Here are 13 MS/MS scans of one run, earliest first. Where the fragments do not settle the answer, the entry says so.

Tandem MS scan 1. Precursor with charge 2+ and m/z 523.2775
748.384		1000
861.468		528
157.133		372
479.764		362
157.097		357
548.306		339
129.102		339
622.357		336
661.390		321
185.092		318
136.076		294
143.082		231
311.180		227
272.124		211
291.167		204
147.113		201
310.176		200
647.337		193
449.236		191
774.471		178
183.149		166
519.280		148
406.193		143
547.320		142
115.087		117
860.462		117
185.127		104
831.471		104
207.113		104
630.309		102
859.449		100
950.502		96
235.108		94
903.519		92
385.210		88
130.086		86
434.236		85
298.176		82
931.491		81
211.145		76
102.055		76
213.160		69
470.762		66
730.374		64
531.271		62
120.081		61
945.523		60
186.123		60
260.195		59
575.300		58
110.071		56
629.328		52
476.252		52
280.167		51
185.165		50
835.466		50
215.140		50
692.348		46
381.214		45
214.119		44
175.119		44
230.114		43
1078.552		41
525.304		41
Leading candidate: SPITQIDGSK
Probability correct: 90%
Next best: n/a
Explained intensity: 51%; Source protein: Outer membrane protein (Celly_1457, F0RIF3)
Peak assignments:
129.102: y1-H2O
130.086: y1-NH3
147.113: y1
157.097: a2
183.149: internal PI-CO
185.092: b2
211.145: internal PI
215.140: internal IT
230.114: internal TQ
280.167: b3-H2O
291.167: y3
298.176: b3
381.214: b4-H2O
406.193: y4
470.762: y9-H2O(2+)
479.764: y9(2+)
519.280: y5
622.357: b6-H2O
629.328: y6-H2O
630.309: y6-NH3
647.337: y6
730.374: y7-H2O
748.384: y7
861.468: y8

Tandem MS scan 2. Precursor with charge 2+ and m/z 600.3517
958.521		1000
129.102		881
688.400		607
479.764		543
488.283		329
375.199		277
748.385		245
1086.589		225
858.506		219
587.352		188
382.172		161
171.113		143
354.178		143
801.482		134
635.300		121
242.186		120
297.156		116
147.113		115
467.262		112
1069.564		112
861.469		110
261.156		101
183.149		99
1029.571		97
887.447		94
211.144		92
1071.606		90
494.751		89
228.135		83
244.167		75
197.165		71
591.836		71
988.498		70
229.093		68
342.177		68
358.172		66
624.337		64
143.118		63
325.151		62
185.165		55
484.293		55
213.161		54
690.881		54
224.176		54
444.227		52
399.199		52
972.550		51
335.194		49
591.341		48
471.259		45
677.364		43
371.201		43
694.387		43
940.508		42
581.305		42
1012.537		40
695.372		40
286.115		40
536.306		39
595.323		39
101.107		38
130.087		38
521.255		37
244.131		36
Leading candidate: KLPLLNADSTK
Probability correct: 90%
Next best: n/a
Explained intensity: 43%; Source protein: histidine kinase (Celly_1239, F0RGN8)
Peak assignments:
101.107: a1
129.102: y1-H2O
130.087: y1-NH3
147.113: y1
224.176: b2-H2O
242.186: b2
335.194: y3
479.764: y9(2+)
521.255: y5
536.306: y10(2+)
591.836: prec-NH3(2+)
624.337: internal PLLNAD
635.300: y6
748.385: y7
861.469: y8
940.508: y9-H2O
958.521: y9
1071.606: y10
Looks chimeric with: LGGNGLTVINNK, 2+, precursor 600.34. Ions: b2 171.113, b3 228.135, y2 261.156, b4 342.177, y3 375.199, b5 399.199, y4 488.283, y5 587.352, y6 688.400, y7 801.482, y8 858.506, y9 972.550, y10 1029.571, y11 1086.589

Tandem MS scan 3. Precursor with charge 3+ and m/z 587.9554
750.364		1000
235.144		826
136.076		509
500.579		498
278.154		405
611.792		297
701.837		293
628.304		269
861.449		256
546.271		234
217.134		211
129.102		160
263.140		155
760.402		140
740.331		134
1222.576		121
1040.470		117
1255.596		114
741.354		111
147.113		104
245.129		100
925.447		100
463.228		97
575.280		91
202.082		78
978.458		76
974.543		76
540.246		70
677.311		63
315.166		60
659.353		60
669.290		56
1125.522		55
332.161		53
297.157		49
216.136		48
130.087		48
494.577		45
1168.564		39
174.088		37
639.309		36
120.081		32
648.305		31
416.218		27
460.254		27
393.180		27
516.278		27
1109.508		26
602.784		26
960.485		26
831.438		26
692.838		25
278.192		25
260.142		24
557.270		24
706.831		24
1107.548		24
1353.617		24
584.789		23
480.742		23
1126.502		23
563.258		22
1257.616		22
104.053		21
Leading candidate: YVPFSKDGKAEFDMK
Probability correct: 99%
Next best: n/a
Explained intensity: 71%; Source protein: Uncharacterized protein (Celly_2575, F0RIP8)
Peak assignments:
104.053: immonium M
120.081: immonium F
129.102: y1-H2O
130.087: y1-NH3
136.076: immonium Y
147.113: y1
216.136: internal SK
235.144: a2
245.129: b2-H2O
260.142: y2-H2O
263.140: b2
278.154: y2
332.161: internal PFS
393.180: y3
460.254: internal PFSK
463.228: y8(2+)
500.579: y13(3+)
540.246: y4
575.280: internal PFSKD
584.789: y10(2+)
628.304: y11(2+)
669.290: y5
692.838: y12-H2O(2+)
701.837: y12(2+)
740.331: y6
741.354: y13-H2O(2+)
750.364: y13(2+)
925.447: y8
1040.470: y9
1168.564: y10
1255.596: y11
Looks chimeric with: NSLTTLPMGGGK, 2+, precursor 588.31. Ions: b2 202.082, b3 315.166, y6 546.271, y7 659.353, y8 760.402, y9 861.449

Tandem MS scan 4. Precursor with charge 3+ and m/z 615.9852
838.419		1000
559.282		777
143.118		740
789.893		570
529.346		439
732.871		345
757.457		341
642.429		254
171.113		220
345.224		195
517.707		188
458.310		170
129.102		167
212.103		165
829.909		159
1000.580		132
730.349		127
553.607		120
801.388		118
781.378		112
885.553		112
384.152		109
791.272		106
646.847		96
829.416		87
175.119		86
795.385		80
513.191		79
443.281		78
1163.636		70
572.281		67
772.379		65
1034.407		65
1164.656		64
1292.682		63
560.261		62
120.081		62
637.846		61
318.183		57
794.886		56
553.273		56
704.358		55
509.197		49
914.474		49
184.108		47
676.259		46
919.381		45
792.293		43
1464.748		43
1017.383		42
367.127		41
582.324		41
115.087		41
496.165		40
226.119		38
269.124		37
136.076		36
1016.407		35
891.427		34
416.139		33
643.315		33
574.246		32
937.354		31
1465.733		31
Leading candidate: AVPNGDEYDKDIALGIR
Probability correct: 99%
Next best: n/a
Explained intensity: 77%; Source protein: Peptidase S8 and S53 subtilisin kexin sedolisin (Celly_1303, F0RH90)
Peak assignments:
136.076: immonium Y
143.118: a2
171.113: b2
175.119: y1
184.108: internal PN-CO
212.103: internal PN
269.124: internal PNG
345.224: y3
384.152: internal PNGD
416.139: internal NGDE
443.281: y8(2+)
458.310: y4
513.191: internal PNGDE
529.346: y5
559.282: y15(3+)
582.324: y10(2+)
637.846: y11-H2O(2+)
642.429: y6
646.847: y11(2+)
676.259: internal PNGDEY
704.358: y12(2+)
732.871: y13(2+)
757.457: y7
781.378: y14-NH3(2+)
789.893: y14(2+)
829.416: y15-H2O(2+)
829.909: y15-NH3(2+)
838.419: y15(2+)
885.553: y8
1000.580: y9
1163.636: y10
1292.682: y11
1464.748: y13
Looks chimeric with: GIFLASAPEGNR, 2+, precursor 616.33. Ions: b3 318.183, y5 572.281, y6 643.315, y7 730.349, y8 801.388, y9 914.474

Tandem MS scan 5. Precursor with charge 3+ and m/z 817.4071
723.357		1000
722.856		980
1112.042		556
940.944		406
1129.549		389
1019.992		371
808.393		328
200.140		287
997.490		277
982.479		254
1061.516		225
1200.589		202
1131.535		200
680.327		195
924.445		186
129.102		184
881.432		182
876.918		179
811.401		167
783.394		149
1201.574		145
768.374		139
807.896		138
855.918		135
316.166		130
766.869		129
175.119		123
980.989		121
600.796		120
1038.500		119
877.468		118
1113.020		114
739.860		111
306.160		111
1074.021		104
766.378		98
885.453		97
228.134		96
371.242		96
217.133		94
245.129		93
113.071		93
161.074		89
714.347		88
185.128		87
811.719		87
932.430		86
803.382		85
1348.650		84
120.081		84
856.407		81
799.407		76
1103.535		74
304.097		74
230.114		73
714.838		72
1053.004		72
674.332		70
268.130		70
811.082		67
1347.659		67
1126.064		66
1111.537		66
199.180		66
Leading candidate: NITQIQFTFNVDRGENHFNR
Probability correct: 90%
Next best: n/a
Explained intensity: 28%; Source protein: Selenophosphate synthetase (Celly_0596, F0RAN8)
Peak assignments:
120.081: immonium F
175.119: y1
200.140: a2
228.134: b2
803.382: y13(2+)
811.401: prec-H2O(3+)
876.918: y14(2+)
932.430: y15-NH3(2+)
940.944: y15(2+)
997.490: y16(2+)
1053.004: y17-NH3(2+)
1061.516: y17(2+)
1103.535: y18-NH3(2+)
1112.042: y18(2+)
1129.549: b19-H2O(2+)

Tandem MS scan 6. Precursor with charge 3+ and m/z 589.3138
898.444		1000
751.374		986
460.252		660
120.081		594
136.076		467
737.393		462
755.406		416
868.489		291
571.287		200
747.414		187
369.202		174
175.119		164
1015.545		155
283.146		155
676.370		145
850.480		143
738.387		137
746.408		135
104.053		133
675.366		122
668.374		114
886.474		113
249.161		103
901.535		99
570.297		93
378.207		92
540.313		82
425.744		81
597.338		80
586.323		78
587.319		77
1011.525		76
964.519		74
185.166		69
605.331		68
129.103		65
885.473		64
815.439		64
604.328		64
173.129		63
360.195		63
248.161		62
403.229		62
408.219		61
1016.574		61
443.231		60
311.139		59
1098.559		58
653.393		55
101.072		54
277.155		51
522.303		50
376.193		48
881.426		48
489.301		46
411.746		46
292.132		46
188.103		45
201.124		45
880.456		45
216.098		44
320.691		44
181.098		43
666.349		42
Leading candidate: NTKGPVASIFYQGLDR
Probability correct: 99%
Next best: n/a
Explained intensity: 70%; Source protein: MotA/TolQ/ExbB proton channel (Celly_1826, F0RC15)
Peak assignments:
101.072: immonium Q
120.081: immonium F
136.076: immonium Y
173.129: internal SI-CO
175.119: y1
188.103: a2
201.124: internal SI
216.098: b2
283.146: internal FY-CO
311.139: internal FY
369.202: b8-H2O(2+)
376.193: y6(2+)
378.207: b8(2+)
403.229: y3
425.744: b9-H2O(2+)
460.252: y4
570.297: y5-H2O
571.287: y5-NH3
597.338: b6
668.374: b7
737.393: b8-H2O
751.374: y6
755.406: b8
850.480: b9-H2O
868.489: b9
898.444: y7
1011.525: y8
1098.559: y9

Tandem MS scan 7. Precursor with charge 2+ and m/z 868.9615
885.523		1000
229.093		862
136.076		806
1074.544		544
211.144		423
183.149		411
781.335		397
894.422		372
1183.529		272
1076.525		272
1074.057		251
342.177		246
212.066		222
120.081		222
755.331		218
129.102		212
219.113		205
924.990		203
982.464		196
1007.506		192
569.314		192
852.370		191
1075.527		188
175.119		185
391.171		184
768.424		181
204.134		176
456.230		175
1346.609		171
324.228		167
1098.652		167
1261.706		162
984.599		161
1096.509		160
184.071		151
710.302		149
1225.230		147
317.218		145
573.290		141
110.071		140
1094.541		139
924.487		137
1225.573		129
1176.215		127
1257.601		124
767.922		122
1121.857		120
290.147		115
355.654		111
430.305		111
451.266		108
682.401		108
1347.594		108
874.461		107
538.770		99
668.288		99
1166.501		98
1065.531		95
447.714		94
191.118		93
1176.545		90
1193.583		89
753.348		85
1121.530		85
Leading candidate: FAAGEYNVPC[+71.0371]ALIIGK
Probability correct: 90%
Next best: n/a
Source protein: 2,3,4,5-tetrahydropyridine-2,6-dicarboxylate N-succinyltransferase (Celly_0077, F0RFH0)
Peak assignments:
120.081: immonium F
129.102: y1-H2O
136.076: immonium Y
191.118: a2
204.134: y2
219.113: b2
290.147: b3
317.218: y3
430.305: y4
456.230: internal PC[+71.0371]AL
569.314: internal PC[+71.0371]ALI
682.401: internal PC[+71.0371]ALII
885.523: y8
984.599: y9
1098.652: y10
1261.706: y11

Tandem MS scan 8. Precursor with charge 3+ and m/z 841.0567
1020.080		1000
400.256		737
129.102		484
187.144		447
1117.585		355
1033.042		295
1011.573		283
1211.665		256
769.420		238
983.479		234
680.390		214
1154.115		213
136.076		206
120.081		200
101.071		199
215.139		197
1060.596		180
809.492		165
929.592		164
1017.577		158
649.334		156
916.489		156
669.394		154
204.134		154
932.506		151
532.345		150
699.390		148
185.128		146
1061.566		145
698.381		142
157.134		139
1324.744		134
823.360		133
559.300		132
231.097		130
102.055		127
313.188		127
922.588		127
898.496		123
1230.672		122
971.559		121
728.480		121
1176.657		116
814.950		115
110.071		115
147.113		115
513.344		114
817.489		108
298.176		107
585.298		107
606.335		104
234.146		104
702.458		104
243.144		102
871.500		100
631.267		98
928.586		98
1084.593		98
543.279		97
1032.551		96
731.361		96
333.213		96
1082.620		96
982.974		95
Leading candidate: [-17.0265]-QTTENPWDKYETEFALDSVHK
Probability correct: 90%
Next best: n/a
Explained intensity: 19%; Source protein: Small ribosomal subunit protein bS1 (Celly_0178, F0RGI8)
Peak assignments:
101.071: immonium Q
102.055: immonium E
110.071: immonium H
120.081: immonium F
129.102: y1-H2O
136.076: immonium Y
147.113: y1
585.298: y5
698.381: y6
769.420: y7
916.489: y8
982.974: y16(2+)

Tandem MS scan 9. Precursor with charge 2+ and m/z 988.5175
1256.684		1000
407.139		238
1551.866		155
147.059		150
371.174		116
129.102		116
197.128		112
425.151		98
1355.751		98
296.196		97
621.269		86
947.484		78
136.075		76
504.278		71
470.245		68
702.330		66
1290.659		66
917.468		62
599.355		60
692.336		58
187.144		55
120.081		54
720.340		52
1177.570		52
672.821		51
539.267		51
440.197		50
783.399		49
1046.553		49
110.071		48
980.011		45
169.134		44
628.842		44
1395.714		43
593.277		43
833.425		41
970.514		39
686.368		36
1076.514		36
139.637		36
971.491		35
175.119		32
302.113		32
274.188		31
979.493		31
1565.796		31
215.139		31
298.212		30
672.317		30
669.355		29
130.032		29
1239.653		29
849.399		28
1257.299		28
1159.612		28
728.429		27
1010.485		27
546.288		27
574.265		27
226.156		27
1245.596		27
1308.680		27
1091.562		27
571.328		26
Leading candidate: YSC[+71.0371]PVVPLVNTLDTEVR
Probability correct: 90%
Next best: n/a
Source protein: DUF1684 domain-containing protein (Celly_0346, F0RHS2)
Peak assignments:
136.075: immonium Y
169.134: internal PV-CO
175.119: y1
187.144: internal TL-CO
197.128: internal PV
215.139: internal TL
274.188: y2
296.196: internal PVV
371.174: internal C[+71.0371]PV
407.139: b3-H2O
425.151: b3
470.245: internal C[+71.0371]PVV
504.278: y4
593.277: a5
621.269: b5
628.842: y11(2+)
702.330: b6-H2O
720.340: b6
833.425: y7
947.484: y8
979.493: prec-H2O(2+)
980.011: prec-NH3(2+)
1046.553: y9
1159.612: y10
1239.653: y11-NH3
1256.684: y11
1355.751: y12
1551.866: y14

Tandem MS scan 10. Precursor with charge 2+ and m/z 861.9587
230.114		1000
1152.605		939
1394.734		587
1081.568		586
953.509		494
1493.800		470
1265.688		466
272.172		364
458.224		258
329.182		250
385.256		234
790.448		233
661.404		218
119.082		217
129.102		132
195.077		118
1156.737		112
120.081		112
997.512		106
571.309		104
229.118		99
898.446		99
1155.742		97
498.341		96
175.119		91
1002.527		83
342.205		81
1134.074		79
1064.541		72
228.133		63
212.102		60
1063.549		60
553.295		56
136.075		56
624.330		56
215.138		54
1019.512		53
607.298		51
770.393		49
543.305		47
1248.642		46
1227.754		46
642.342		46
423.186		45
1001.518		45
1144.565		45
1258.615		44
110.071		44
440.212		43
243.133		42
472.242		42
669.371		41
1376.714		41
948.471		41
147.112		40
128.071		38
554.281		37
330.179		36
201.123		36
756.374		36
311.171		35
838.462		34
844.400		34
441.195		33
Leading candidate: TQVELAQYEYLLPR
Probability correct: 99%
Next best: n/a
Explained intensity: 79%; Source protein: GTPase HflX (hflX, F0R9R2)
Peak assignments:
136.075: immonium Y
175.119: y1
201.123: internal VE-CO
212.102: b2-H2O
215.138: internal EL-CO
228.133: internal QV
229.118: internal VE
230.114: b2
243.133: internal EL
272.172: y2
311.171: b3-H2O
329.182: b3
342.205: internal VEL
385.256: y3
440.212: b4-H2O
441.195: b4-NH3
458.224: b4
498.341: y4
553.295: b5-H2O
554.281: b5-NH3
571.309: b5
624.330: b6-H2O
642.342: b6
661.404: y5
790.448: y6
953.509: y7
1063.549: y8-H2O
1064.541: y8-NH3
1081.568: y8
1152.605: y9
1265.688: y10
1376.714: y11-H2O
1394.734: y11
1493.800: y12

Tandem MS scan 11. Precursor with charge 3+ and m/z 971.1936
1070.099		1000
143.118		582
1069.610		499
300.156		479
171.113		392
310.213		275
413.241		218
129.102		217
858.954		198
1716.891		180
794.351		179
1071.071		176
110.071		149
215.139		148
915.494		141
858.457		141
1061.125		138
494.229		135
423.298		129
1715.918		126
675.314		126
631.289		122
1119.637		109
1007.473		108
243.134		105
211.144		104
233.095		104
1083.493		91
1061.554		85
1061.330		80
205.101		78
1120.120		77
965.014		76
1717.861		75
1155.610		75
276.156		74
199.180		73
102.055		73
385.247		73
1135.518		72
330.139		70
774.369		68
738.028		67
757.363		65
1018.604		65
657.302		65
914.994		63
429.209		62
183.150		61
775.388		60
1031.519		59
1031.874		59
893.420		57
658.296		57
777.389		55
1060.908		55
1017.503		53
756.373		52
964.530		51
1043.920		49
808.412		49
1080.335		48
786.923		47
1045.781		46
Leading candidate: TMLGSNAVPIVLPIGDEADFRGIVDLAK
Probability correct: 90%
Next best: n/a
Explained intensity: 24%; Source protein: Elongation factor G (fusA, F0REZ0)
Peak assignments:
102.055: immonium E
129.102: y1-H2O
205.101: a2
233.095: b2
657.302: b7-H2O
658.296: b7-NH3
675.314: b7
756.373: b8-H2O
757.363: b8-NH3
774.369: b8
858.457: y16(2+)
858.954: y16(2+) 13C
914.994: y17(2+)
964.530: y18(2+)
1018.604: y9
1069.610: y20(2+)
1715.918: y16

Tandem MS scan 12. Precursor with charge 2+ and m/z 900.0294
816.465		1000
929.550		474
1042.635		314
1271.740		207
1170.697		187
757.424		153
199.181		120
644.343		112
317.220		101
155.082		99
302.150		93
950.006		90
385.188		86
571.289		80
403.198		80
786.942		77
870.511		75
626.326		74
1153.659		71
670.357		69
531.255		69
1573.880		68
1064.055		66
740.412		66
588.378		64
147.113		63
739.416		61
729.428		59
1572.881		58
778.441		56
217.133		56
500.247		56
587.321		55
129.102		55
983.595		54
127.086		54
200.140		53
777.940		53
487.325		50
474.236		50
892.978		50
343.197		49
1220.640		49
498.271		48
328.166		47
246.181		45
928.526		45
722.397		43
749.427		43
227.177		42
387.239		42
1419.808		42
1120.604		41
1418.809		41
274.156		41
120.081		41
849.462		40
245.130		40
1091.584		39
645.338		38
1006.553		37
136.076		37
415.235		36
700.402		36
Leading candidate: LIGPFTQLLPMTGIAVK
Probability correct: 99%
Next best: n/a
Explained intensity: 77%; Source protein: Imidazolonepropionase (Celly_0854, F0RCZ9)
Peak assignments:
120.081: immonium F
127.086: internal GP-CO
129.102: y1-H2O
147.113: y1
155.082: internal GP
199.181: a2
217.133: internal PF-CO
227.177: b2
245.130: internal PF
246.181: y2
302.150: internal GPF
317.220: y3
343.197: internal TQL
403.198: internal GPFT
415.235: internal IGPF
474.236: internal PFTQ
487.325: y5
571.289: internal PMTGIA
587.321: internal PFTQL
588.378: y6
700.402: internal PFTQLL
729.428: a7
739.416: b7-H2O
749.427: y14-H2O(2+)
757.424: b7
777.940: y15-H2O(2+)
778.441: y15-H2O(2+) 13C
786.942: y15(2+)
816.465: y8
870.511: b8
929.550: y9
983.595: b9
1042.635: y10
1153.659: y11-NH3
1170.697: y11
1271.740: y12
1418.809: y13
1419.808: y13 13C
1572.881: y15
1573.880: y15 13C

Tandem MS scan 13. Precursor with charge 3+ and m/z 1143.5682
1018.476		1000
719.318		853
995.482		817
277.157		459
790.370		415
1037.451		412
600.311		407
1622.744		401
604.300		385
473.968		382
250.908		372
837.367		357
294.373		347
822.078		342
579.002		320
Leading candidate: IYLFDSNAAPIQNFPVYGSSLIDLADIDNDK
Probability correct: 60%
Next best: something else (prob. 40%)
Peak assignments:
277.157: b2
604.300: y5
719.318: y6
790.370: y7
995.482: b9
1018.476: y9

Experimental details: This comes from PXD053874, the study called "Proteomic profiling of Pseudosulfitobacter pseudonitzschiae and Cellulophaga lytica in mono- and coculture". The study's record names Cellulophaga lytica and Pseudosulfitobacter pseudonitzschiae. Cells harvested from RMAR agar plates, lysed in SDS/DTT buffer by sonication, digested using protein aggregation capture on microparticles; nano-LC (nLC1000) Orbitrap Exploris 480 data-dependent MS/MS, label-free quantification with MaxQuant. Proteolysis was carried out with trypsin. The fragmentation method was HCD, and the measurements were made on Orbitrap Exploris 480.